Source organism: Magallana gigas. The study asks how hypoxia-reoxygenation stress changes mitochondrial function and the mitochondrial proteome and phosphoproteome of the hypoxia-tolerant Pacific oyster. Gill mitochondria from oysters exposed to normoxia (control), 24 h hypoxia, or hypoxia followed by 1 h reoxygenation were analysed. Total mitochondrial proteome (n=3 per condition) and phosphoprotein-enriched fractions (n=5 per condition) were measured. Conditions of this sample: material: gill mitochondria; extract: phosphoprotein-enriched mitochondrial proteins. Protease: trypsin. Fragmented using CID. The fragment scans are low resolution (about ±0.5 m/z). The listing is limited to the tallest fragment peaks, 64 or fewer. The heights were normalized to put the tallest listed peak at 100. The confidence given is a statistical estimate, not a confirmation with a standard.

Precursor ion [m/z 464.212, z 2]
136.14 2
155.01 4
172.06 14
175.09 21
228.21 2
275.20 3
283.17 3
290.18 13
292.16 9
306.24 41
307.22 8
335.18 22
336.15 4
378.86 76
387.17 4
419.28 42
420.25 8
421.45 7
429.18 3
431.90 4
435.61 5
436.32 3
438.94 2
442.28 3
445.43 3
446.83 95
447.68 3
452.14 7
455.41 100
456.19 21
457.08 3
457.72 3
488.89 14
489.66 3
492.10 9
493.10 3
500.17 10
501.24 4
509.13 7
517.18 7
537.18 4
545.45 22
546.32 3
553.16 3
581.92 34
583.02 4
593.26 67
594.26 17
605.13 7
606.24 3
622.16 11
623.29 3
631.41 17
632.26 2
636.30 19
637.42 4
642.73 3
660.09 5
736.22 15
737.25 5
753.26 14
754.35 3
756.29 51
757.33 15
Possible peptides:
  GNYC(pam)IMR [90%]
PTMs: propionamide on C4
Formula: C38H62N12O11S2
Calculated mass: 926.4102 Da
Matched intensity: 60%
Cleavages seen: 5 of 6
Neutral mass: 926.409 Da
Stretches of unproven order: G1-N2
Annotation: immonium Y 136.14, b2-NH3 155.01, b2 172.06, y1 175.09, y2 306.24, b3 335.18, y5++ 378.86, y3 419.28, y3 isotope 420.25, p-H2O++ 455.41, b4-NH3 492.10, b4-NH3 isotope 493.10, b4 509.13, y4 593.26, y4 isotope 594.26, b5-NH3 605.13, b5-NH3 isotope 606.24, b5 622.16, b5 isotope 623.29, b6-NH3 736.22, b6-NH3 isotope 737.25, b6 753.26, b6 isotope 754.35, y5 756.29, y5 isotope 757.33